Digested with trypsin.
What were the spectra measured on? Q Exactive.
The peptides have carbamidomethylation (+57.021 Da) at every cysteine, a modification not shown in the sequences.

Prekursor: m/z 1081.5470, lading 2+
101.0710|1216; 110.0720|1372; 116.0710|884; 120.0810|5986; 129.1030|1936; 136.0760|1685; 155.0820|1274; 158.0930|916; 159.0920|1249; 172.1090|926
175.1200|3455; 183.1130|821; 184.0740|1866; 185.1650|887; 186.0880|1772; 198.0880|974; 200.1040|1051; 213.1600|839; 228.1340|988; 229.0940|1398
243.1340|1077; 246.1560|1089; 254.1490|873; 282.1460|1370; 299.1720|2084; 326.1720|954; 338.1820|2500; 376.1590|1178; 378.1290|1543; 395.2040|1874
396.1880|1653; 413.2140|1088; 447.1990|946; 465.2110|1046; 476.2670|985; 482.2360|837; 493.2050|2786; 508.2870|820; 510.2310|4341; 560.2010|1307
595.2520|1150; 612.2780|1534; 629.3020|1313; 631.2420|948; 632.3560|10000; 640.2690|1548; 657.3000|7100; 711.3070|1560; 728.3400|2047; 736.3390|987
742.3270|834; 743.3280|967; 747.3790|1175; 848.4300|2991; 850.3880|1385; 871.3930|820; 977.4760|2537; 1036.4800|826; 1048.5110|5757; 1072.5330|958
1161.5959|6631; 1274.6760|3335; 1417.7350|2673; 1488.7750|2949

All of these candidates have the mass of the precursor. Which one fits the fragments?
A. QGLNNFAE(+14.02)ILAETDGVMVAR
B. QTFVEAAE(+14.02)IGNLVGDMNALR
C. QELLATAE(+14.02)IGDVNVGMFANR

Which one? A, QGLNNFAE(+14.02)ILAETDGVMVAR. Counting the matched b and y ions gives 15 for A, 2 for B and 1 for C.

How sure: 90%
Peaks accounted for: 175.12 -> y1; 246.16 -> y2; 476.27 -> y4; 632.36 -> y6; 747.38 -> y7; 848.43 -> y8; 977.48 -> y9; 1048.51 -> y10; 1161.60 -> y11; 1274.68 -> y12; 1417.74 -> y13; 1488.78 -> y14; 186.09 -> b2; 299.17 -> b3; 413.21 -> b4; 282.15 -> b3-NH3; 395.20 -> b4-H2O; 396.19 -> b4-NH3; 510.23 -> b5-NH3; 657.30 -> b6-NH3; 728.34 -> b7-NH3; 871.39 -> b8-NH3; 101.07 -> a1; 158.09 -> a2; 1072.53 -> precursor-H2O^2; 228.13 -> internal LN; 229.09 -> internal NN; 376.16 -> internal NNF; 447.20 -> internal NNFA; 120.08 -> immonium F